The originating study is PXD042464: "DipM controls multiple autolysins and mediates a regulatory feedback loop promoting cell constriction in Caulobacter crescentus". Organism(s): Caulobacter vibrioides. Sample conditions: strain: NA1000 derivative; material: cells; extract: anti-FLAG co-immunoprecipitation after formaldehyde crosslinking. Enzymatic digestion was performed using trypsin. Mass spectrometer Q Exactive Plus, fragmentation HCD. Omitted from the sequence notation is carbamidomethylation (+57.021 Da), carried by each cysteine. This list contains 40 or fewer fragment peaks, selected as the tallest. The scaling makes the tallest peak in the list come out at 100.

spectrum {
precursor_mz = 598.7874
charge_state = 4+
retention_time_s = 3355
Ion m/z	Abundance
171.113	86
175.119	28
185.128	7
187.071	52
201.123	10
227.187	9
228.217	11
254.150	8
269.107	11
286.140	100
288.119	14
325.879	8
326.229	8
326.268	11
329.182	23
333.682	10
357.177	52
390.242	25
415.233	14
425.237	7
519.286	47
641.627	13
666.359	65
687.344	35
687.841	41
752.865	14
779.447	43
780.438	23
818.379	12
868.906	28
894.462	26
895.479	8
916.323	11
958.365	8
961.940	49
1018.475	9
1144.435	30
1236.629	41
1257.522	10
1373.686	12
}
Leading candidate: GLDAIGETMMHGGDIDLFESKR
Posterior probability: 99%
Modifications: none
Chemical formula: C101H162N28O35S2
Calculated mass: 2391.1199 Da
Precursor mass error: +0.3 ppm
Matched intensity: 83%
Cleavages seen: 15 of 21
Protein match: 3-isopropylmalate dehydratase small subunit (leuD, B8GY65)
Neutral mass: 2391.120 Da
Order not shown by the fragments: G1-L2, G6-E7, G12-I15, S20-K21
Ion assignments: {"b3": 286.140, "b2": 171.113, "y5": 666.359, "int DA": 187.071, "b4": 357.177, "y17++": 961.940, "y4": 519.286, "y6": 779.447, "y11": 1236.629, "y12++ 13C": 687.841, "y12++": 687.344, "y1": 175.119, "y15++": 868.906, "y7": 894.462, "y3": 390.242, "a4": 329.182, "int GET": 288.119, "y13++": 752.865, "y17+++": 641.627, "y12": 1373.686, "y14++": 818.379, "int MH": 269.107, "y5++": 333.682, "y18++": 1018.475, "int AI": 185.128}